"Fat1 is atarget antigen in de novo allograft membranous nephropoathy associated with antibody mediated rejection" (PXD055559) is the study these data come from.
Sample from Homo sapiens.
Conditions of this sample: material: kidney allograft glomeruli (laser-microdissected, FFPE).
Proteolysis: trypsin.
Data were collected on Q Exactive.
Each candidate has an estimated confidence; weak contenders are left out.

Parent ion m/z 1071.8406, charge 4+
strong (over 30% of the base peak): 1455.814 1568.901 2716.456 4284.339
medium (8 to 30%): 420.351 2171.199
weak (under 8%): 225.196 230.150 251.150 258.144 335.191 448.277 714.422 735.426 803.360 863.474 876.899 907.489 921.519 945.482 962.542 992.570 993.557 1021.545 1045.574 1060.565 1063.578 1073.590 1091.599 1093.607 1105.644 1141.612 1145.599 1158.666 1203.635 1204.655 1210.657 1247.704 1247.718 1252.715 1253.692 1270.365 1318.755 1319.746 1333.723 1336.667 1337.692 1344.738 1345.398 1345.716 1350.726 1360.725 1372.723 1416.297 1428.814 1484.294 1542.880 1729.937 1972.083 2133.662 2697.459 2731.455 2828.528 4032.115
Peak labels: 335.191 (y3 +TSK); 448.277 (y4 +L); 735.426 (y7 +STV); 921.519 (y9 +SV); 992.570 (y10 +A); 1105.644 (y11 +L); 1252.715 (y12 +F); 2171.199 (y21); 2716.456 (y26); 4032.115 (y38); 1344.738 (y38^3+); 863.474 (b7); 962.542 (b8 +V); 1063.578 (b9 +T); 1247.718 (b11 +LA); 1318.755 (b12 +A); 1455.814 (b13 +H); 1568.901 (b14 +L); 1141.612 (b21^2+); 1060.565 (b29^3+); 993.557 (y19-NH3^2+); 1045.574 (b9-H2O); 1158.666 (b10-H2O); 225.196 (a2); 4284.339 (prec); 251.150 (int HL); 258.144 (int ASV)
Match: [Delta:H(2)C(2)]-LLSHC[Carbamidomethyl]LLVTLAAHLPAEFTPAVHASLDKFLASVSTVLTSK [35%]
Measured neutral mass: 4283.333 Da